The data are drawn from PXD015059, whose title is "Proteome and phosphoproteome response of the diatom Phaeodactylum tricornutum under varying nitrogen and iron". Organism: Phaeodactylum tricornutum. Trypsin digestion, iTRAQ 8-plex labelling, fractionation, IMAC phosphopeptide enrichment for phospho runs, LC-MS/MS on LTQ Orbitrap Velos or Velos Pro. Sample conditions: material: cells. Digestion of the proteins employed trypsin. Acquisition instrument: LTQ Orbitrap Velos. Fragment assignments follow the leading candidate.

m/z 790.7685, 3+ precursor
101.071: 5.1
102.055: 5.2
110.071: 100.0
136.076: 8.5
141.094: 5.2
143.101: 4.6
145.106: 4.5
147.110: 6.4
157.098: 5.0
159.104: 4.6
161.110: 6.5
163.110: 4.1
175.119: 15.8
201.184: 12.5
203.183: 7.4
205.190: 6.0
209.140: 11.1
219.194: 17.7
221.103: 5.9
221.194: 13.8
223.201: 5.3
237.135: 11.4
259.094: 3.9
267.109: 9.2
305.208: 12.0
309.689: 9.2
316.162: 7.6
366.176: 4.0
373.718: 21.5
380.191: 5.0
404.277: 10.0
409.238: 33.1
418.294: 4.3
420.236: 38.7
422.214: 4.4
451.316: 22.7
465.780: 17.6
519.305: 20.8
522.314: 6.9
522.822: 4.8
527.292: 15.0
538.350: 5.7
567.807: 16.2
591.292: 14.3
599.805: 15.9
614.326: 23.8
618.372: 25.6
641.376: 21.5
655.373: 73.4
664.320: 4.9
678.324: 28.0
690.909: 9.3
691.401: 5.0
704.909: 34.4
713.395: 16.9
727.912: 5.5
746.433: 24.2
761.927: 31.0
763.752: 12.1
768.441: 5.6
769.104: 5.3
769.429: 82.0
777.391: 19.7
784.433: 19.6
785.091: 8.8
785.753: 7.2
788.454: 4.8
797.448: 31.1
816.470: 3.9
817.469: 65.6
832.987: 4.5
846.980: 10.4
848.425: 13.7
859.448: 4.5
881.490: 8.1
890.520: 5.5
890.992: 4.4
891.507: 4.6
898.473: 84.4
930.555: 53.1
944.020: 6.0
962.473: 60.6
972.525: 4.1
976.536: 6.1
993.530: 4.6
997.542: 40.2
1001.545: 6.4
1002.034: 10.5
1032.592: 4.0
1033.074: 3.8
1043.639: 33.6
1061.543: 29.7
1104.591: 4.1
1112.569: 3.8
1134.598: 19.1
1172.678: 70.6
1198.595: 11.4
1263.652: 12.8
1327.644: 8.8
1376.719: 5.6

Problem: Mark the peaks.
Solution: 110.071 imm. H, 898.473 y9-CH4SO, 769.429 p-CH4SO 3+, 655.373 b9 2+, 1172.678 b8, 817.469 b5, 962.473 y9, 930.555 b6, 997.542 y10-CH4SO, 420.236 b1, 704.909 b10 2+, 1043.639 b7, 797.448 b12 2+, 761.927 b11 2+, 1061.543 y10, 678.324 y6, 618.372 b3, 746.433 b4, 614.326 y6-CH4SO, 519.305 b2, 777.391 y7, 784.433 y8-CH4SO, 1134.598 y11-CH4SO, 713.395 y7-CH4SO, 567.807 y11-CH4SO 2+, 599.805 y11 2+, 175.119 y1, 527.292 y5-CH4SO, 591.292 y5, 848.425 y8, 1198.595 y11, 237.135 HV internal, 209.140 HV-CO internal, 846.980 b13 2+, 267.109 EH internal, 1327.644 y12, 785.091 p-NH3 3+, 881.490 b14-H2O 2+, 1376.719 y13-CH4SO, 102.055 imm. E, 101.071 imm. Q, 380.191 y7-H2O 2+, 664.320 y12 2+, 422.214 HVNA internal, 366.176 EHV internal

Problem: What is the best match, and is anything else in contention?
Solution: (+304.21)-DVVQALLEHVNAVSPATM(+15.99)R
P(correct): 0.99

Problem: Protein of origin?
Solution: ATPase F1/V1/A1 complex alpha/beta subunit nucleotide-binding domain-containing protein (PHATRDRAFT_31465, B7FRE6), residues 637 to 655.

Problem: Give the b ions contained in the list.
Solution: b1, b2, b3, b4, b5, b6, b7, b8, b9, b10, b11, b12 and b13.

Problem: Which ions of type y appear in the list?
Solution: y1, y5, y6, y7, y8, y9, y10, y11 and y12.